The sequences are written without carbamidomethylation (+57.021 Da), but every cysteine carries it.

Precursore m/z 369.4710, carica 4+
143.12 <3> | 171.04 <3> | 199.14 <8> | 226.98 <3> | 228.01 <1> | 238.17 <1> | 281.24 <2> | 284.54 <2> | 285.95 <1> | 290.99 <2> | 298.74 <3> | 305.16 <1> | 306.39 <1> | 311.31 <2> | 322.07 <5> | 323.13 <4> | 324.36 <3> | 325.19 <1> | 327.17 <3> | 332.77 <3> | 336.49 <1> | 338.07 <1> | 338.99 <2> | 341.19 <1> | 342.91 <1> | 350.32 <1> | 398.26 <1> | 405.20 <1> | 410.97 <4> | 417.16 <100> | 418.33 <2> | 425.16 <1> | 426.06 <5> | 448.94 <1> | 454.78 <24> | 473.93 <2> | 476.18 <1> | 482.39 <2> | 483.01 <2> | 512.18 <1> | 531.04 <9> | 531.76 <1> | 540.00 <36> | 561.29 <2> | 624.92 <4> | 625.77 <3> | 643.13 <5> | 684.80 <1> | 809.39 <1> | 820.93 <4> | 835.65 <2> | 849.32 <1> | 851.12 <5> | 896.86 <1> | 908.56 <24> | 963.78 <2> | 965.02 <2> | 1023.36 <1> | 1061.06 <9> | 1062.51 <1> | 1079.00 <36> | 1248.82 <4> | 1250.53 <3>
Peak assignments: 322.07 y8 3+, 1079.00 y9 +D, 540.00 y9 2+, 1248.82 y11 +GI, 624.92 y11 2+, 417.16 y11 3+, 454.78 y12 3+ +I, 531.04 y9-H2O 2+
Match: IIGIDINKDKFAK 95%
Formula: C68H115N17O19; Calculated mass: 1473.8555 Da; Bonds covered: 4 of 12; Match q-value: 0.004; Order taken from the database: G3-I4, I6-K13

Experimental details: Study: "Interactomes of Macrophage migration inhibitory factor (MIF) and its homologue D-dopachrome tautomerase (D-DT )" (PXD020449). The sample derives from Mus musculus. The sample: strain: NIH 3T3; material: fibroblast cell lysate; extract: streptavidin pull-down of biotinylated proteins, SDS-PAGE gel slices. The protease used was trypsin. Low-resolution MS/MS; allow 0.5 m/z on fragment masses.